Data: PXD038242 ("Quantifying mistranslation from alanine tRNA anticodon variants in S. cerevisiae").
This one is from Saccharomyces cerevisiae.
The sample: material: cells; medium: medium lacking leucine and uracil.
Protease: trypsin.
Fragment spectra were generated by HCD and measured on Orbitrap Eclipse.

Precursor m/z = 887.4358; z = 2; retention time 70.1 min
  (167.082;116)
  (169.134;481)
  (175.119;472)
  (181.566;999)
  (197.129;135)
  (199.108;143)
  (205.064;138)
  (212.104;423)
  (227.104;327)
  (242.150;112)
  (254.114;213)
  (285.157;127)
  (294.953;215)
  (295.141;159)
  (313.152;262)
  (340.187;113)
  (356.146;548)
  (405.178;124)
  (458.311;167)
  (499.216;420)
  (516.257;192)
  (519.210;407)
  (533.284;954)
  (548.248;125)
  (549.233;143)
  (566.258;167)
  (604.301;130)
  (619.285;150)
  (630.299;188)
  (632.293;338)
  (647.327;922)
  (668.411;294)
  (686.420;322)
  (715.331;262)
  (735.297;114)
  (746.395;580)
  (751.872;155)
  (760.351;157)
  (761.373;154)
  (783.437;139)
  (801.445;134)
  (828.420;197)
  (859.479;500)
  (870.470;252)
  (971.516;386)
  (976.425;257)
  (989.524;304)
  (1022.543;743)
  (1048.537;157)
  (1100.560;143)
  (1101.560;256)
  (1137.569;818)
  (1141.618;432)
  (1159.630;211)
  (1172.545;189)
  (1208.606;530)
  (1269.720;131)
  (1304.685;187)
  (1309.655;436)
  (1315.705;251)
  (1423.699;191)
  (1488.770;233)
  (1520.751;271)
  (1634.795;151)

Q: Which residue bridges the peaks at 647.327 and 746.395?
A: The gap is 99.068, which matches valine (V), residue mass 99.068.

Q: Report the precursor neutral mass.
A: Applying (m/z − 1.00728) × 2 yields 1772.857 Da.

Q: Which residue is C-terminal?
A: R = arginine.

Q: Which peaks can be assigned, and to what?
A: 175.119 [y(1)], 212.104 [internal NP], 254.114 [b(2)], 295.141 [internal PNT-H2O], 313.152 [internal PNT], 499.216 [internal PNTAD], 516.257 [y(4)-NH3], 533.284 [y(4)], 548.248 [b(5)-H2O], 549.233 [b(5)-NH3], 566.258 [b(5)], 619.285 [b(6)-H2O], 630.299 [y(5)-NH3], 647.327 [y(5)], 735.297 [b(7)-NH3], 746.395 [y(6)], 751.872 [y(13)-H2O++], 859.479 [y(7)], 1022.543 [y(8)], 1137.569 [y(9)], 1208.606 [y(10)], 1309.655 [y(11)], 1423.699 [y(12)], 1520.751 [y(13)], 1634.795 [y(14)]

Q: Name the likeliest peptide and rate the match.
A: [Acetyl]-PNPNTADYLVNPNFR
Chance of being right: 0.99
Lower-ranked matches: n/a

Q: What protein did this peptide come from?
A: Serine/threonine-protein kinase KIN2 (KIN2, P13186), residues 2 to 16.